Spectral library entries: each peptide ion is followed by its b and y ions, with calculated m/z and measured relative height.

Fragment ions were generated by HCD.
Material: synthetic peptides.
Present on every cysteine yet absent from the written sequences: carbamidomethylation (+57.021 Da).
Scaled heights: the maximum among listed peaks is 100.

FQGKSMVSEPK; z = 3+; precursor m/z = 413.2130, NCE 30
147.113=12%[y1]  244.166=100%[y2]
276.134=12%[b2]  373.208=2%[y3]
453.242=3%[y8^2+]  460.240=29%[y4]
461.251=13%[b4]  481.752=12%[y9^2+]
545.782=3%[y10^2+]  548.283=3%[b5]
559.309=19%[y5]  679.323=5%[b6]
690.349=8%[y6]  777.381=28%[y7]
778.392=9%[b7]  962.498=1%[y9]

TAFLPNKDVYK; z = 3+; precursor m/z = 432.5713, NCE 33
147.113=28%[y1]  173.092=36%[b2]
310.176=15%[y2]  320.160=9%[b3]
383.708=4%[y6^2+]  409.245=14%[y3]
432.235=89%[y7^2+]  433.245=7%[b4]
488.777=13%[y8^2+]  524.271=19%[y4]
562.311=2%[y9^2+]  652.366=22%[y5]
766.409=29%[y6]  863.462=100%[y7]
976.546=5%[y8]

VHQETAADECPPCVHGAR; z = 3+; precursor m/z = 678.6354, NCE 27
175.119=3%[y1]  237.135=39%[b2]
270.156=3%[y5^2+]  303.178=8%[y3]
365.193=11%[b3]  398.698=6%[y7^2+]
426.696=7%[b8^2+]  440.236=10%[y4]
447.224=100%[y8^2+]  491.217=7%[b9^2+]
494.236=6%[b4]  527.240=12%[y9^2+]
539.305=3%[y5]  571.233=2%[b10^2+]
591.761=5%[y10^2+]  595.283=3%[b5]
649.274=6%[y11^2+]  666.321=9%[b6]
699.336=3%[y6]  720.311=5%[y13^2+]
737.358=11%[b7]  770.835=6%[y14^2+]
796.388=28%[y7]  835.357=10%[y15^2+]
852.385=15%[b8]  893.441=71%[y8]
899.386=34%[y16^2+]  981.427=22%[b9]
1053.472=8%[y9]  1141.458=20%[b10]
1182.514=3%[y10]  1297.541=3%[y11]

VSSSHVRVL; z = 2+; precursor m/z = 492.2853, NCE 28
132.102=1%[y1]  187.108=17%[b2]
231.170=2%[y2]  312.203=16%[y5^2+]
355.719=15%[y6^2+]  377.204=17%[b7^2+]
387.271=16%[y3]  399.235=48%[y7^2+]
426.738=14%[b8^2+]  442.751=100%[y8^2+]
486.340=24%[y4]  498.231=9%[b5]
597.299=5%[b6]  623.399=21%[y5]
710.431=16%[y6]  753.400=3%[b7]
797.463=42%[y7]  884.495=27%[y8]

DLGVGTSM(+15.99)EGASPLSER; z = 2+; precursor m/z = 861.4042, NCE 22
175.119=8%[y1]  229.118=8%[b2]
286.140=38%[b3]  304.162=8%[y2]
385.208=29%[b4]  391.194=21%[y3]
442.230=8%[b5]  543.277=12%[b6]
601.330=67%[y5]  630.309=4%[b7]
669.304=29%[y13^2+]  688.362=50%[y6]
718.838=29%[y14^2+]  747.349=100%[y15^2+]
759.400=8%[y7]  777.345=4%[b8]
803.891=4%[y16^2+]  816.421=38%[y8]
906.387=12%[b9]  945.464=21%[y9]
1034.446=17%[b11]  1092.499=17%[y10]
1121.478=21%[b12]  1179.531=29%[y11]
1280.579=17%[y12]  1331.615=8%[b14]
1337.600=71%[y13]

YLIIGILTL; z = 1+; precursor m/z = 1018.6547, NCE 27
233.150=5%[y2]  277.155=22%[b2]
346.234=5%[y3]  390.239=35%[b3]
459.318=2%[y4]  503.323=10%[b4]
516.339=2%[y5]  560.344=100%[b5]
629.423=15%[y6]  673.428=88%[b6]
742.507=5%[y7]  786.512=19%[b7]
887.560=20%[b8]

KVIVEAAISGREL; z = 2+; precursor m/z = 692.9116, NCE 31
132.102=7%[y1]  228.171=22%[b2]
341.255=37%[b3]  440.323=28%[b4]
474.267=17%[y4]  561.299=41%[y5]
569.366=16%[b5]  627.364=11%[b12^2+]
640.403=17%[b6]  674.383=37%[y6]
711.440=16%[b7]  745.420=52%[y7]
816.457=73%[y8]  824.524=14%[b8]
945.500=100%[y9]  1044.568=91%[y10]
1157.652=100%[y11]  1256.721=30%[y12]

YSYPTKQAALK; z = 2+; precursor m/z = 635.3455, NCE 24
147.113=15%[y1]  251.103=15%[b2]
260.197=9%[y2]  331.234=3%[y3]
402.271=3%[y4]  414.166=4%[b3]
428.766=41%[y8^2+]  470.232=1%[b8^2+]
505.751=3%[b9^2+]  510.298=79%[y9^2+]
530.330=3%[y5]  553.814=27%[y10^2+]
562.293=2%[b10^2+]  658.425=4%[y6]
759.472=8%[y7]  856.525=100%[y8]
868.420=2%[b7]  939.457=3%[b8]
1010.494=14%[b9]  1019.588=11%[y9]
1106.620=5%[y10]  1123.578=15%[b10]

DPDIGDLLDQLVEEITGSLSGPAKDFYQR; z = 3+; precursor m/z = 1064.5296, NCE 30
175.119=6%[y1]  213.087=23%[b2]
328.114=100%[b3]  441.198=17%[b4]
466.241=2%[y3]  498.219=9%[b5]
541.275=2%[y9^2+]  584.791=2%[y10^2+]
613.309=9%[y4]  684.849=2%[y12^2+]
713.360=4%[y13^2+]  726.330=17%[b7]
728.336=9%[y5]  763.884=7%[y14^2+]
820.426=5%[y15^2+]  839.415=7%[b8]
856.431=2%[y6]  884.947=5%[y16^2+]
949.468=10%[y17^2+]  954.441=2%[b9]
999.002=16%[y18^2+]  1024.521=10%[y8]
1055.544=10%[y19^2+]  1081.542=12%[y9]
1119.574=11%[y20^2+]  1168.575=20%[y10]
1177.087=20%[y21^2+]  1233.629=20%[y22^2+]
1281.659=5%[y11]  1290.140=7%[b25^2+]
1347.685=5%[y24^2+]  1368.691=5%[y12]
1376.195=28%[y25^2+]  1425.712=10%[y13]
1432.737=4%[y26^2+]  1526.760=9%[y14]
1639.844=2%[y15]

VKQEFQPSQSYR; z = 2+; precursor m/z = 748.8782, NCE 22
175.119=5%[y1]  228.171=26%[b2]
338.182=2%[y2]  356.229=14%[b3]
425.214=7%[y3]  485.272=9%[b4]
553.273=3%[y4]  632.340=15%[b5]
635.297=21%[y10^2+]  640.305=3%[y5]
699.344=26%[y11^2+]  737.358=100%[y6]
760.399=45%[b6]  865.416=25%[y7]
944.484=1%[b8]  1012.485=23%[y8]
1072.542=5%[b9]  1141.527=23%[y9]
1159.574=2%[b10]  1269.586=40%[y10]
1322.638=3%[b11]